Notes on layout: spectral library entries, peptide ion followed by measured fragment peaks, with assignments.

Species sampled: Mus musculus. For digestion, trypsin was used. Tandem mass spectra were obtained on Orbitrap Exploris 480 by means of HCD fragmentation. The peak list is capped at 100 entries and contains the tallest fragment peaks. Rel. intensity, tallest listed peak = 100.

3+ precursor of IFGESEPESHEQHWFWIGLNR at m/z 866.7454
110.0715	4	H immonium
120.0807	42	F immonium
129.9506	5	?
130.0060	6	?
130.0628	4	?
148.6829	2	?
159.0770	3	?
159.0919	7	W immonium
175.1190	8	y1
205.0977	5	int FG
217.0825	6	int ES
233.1651	74	a2
256.0920	3	int GES-H2O
261.1605	27	b2
274.1043	4	int GES
318.1815	12	b3
328.1188	3	?
334.1404	8	int FGE
403.1567	6	?
416.6888	3	?
419.2312	3	a4
447.2242	6	b4
459.2708	18	y4
516.2441	3	b5-H2O
532.2051	5	?
550.2105	4	?
572.3500	13	y5
580.2441	3	?
635.3111	4	?
645.9818	5	?
709.2947	3	?
754.3193	4	b13++
758.4279	17	y6
780.0316	7	y19+++
811.8995	8	y12++
812.9135	6	?
823.7140	5	?
829.0484	8	y20+++
829.3818	25	?
847.3701	8	b14++
847.8867	3	?
855.4201	9	y13++
855.7336	3	?
855.9235	12	y13++ 13C
868.4645	13	?
905.4989	26	y7
937.4836	4	?
959.4289	3	?
959.9825	6	?
960.4635	3	?
968.4666	100	y15++
969.6572	2	?
1023.9904	7	y16-H2O++
1024.4794	10	y16-NH3++
1031.4401	4	?
1032.4216	3	?
1032.9869	6	y16++
1033.9739	6	?
1068.0094	5	y17-NH3++
1076.5090	29	y17++
1077.0038	43	y17++ 13C
1077.4913	29	?
1077.9758	12	?
1091.5576	15	y8
1092.5841	14	?
1132.5255	4	y18-NH3++
1141.0306	7	y18++
1160.5277	5	y19-H2O++
1161.0242	10	y19-NH3++
1169.5365	87	y19++
1228.6357	10	y9
1243.0601	17	y20++
1243.5659	40	y20++ 13C
1247.4882	4	?
1356.7062	8	y10
1485.7286	5	y11
1486.7625	5	?
1580.6321	4	?
2514.6624	3	?
2565.9766	3	?
Match confidence: secure

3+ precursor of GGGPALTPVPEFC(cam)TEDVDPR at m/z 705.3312
114.2627	3	?
120.0810	42	F immonium
120.0912	4	?
129.1025	12	?
130.0856	4	?
133.0433	10	C(cam) immonium
136.0755	6	?
141.9869	3	?
158.5761	3	?
159.0767	3	?
159.0925	4	?
169.1342	4	int PV-CO
171.1128	3	int TP-CO
173.1298	4	?
174.1078	3	?
175.1191	7	y1
186.1236	7	?
197.1289	4	int PV
199.1082	7	int TP
226.1203	4	int GPA
227.1030	8	int PE
233.1646	24	?
249.1227	4	?
261.1604	4	?
272.1165	4	?
272.1722	100	y2
298.1786	4	int TPV
312.1655	5	a5
332.1921	3	?
339.2099	4	?
340.1621	8	b5
342.1979	3	?
374.1747	6	int PEF
375.7435	3	?
387.1971	4	y3
399.1925	4	?
423.1998	4	?
425.2510	14	a6
435.2300	3	b6-H2O
453.2448	17	b6
488.2240	4	?
514.5987	3	?
518.2729	5	?
536.2849	9	b7-H2O
537.2776	4	?
554.2900	8	b7
556.7865	4	?
601.2952	12	y5
625.3172	4	?
637.3118	4	?
667.6771	5	?
673.3781	3	?
682.7988	8	y11++
683.2907	5	?
707.0011	5	?
730.3392	11	y6
732.3999	5	b9-H2O
750.4153	9	b9
770.8726	8	?
772.8821	5	?
777.7074	5	?
821.4009	16	?
821.9146	5	?
831.3832	19	y7
849.0694	4	?
882.3965	4	?
901.4265	6	?
901.9067	4	?
906.4161	4	?
908.4454	5	?
954.4726	4	?
954.9625	4	?
976.5115	8	b11
977.4614	5	?
986.4597	14	?
991.4224	8	y8
1028.5038	5	?
1029.4884	4	?
1060.0035	13	?
1060.4911	7	?
1093.4106	10	?
1123.5876	5	b12
1138.4897	6	y9
1256.5212	3	?
1364.5833	9	y11
1391.5640	4	?
Match confidence: probable